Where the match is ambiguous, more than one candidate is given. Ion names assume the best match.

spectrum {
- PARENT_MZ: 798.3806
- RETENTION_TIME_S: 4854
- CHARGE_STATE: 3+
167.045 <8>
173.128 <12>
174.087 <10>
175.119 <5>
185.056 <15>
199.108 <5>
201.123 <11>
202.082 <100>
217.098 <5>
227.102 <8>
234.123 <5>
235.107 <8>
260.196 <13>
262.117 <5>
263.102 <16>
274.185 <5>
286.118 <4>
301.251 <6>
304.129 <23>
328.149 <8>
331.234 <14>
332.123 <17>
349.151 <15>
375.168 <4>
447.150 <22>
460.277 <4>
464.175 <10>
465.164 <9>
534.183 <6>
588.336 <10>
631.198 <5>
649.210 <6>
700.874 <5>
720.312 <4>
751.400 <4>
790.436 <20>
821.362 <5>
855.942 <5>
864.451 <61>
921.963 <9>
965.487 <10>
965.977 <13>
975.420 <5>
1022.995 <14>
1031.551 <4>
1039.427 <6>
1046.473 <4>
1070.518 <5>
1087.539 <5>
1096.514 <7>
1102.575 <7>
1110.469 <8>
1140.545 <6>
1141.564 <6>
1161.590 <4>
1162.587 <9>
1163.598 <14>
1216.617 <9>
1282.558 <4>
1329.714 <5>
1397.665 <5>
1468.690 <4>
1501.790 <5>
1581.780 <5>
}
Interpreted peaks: 174.087 a(2) | 185.056 b(2)-NH3 | 199.108 int(PE-CO) | 202.082 b(2) | 227.102 int(PE) | 234.123 int(NF-CO) | 235.107 int(FD-CO) | 260.196 y(2) | 262.117 int(NF) | 263.102 int(FD) | 328.149 int(PET) | 331.234 y(3) | 332.123 b(3)-NH3 | 349.151 b(3) | 447.150 b(4)-NH3 | 460.277 y(4) | 464.175 b(4) | 465.164 int(FDSD) | 534.183 b(5)-NH3 | 588.336 y(5) | 649.210 b(6)-NH3 | 700.874 y(13)++ | 751.400 y(14)++ | 855.942 y(16)-NH3++ | 864.451 y(16)++ | 921.963 y(17)++ | 965.487 y(18)++ | 1022.995 y(19)++ | 1031.551 y(9) | 1087.539 y(20)-H2O++ | 1096.514 y(20)++ | 1102.575 y(10) | 1216.617 y(11) | 1329.714 y(12) | 1501.790 y(14)
Putative IDs: {"SNFDSDPETALNATRADQEALK": 0.99}
Monoisotopic mass: 2392.1143 Da
Precursor error: +2.4 ppm
Matched intensity: 68%
Bond coverage: 15 of 21
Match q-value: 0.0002
Source protein: Mg-protoporphyrin IX chelatase (chlL, A0A891ZN54)
Residues: 235-256
Order not fixed by the main ion series: S1-N2, P7-E8, T14-D17, L21-K22

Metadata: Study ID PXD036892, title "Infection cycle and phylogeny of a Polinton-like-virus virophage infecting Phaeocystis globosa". The sample: method: Q Exactive HF. Protease used: trypsin. The fragmentation method was HCD.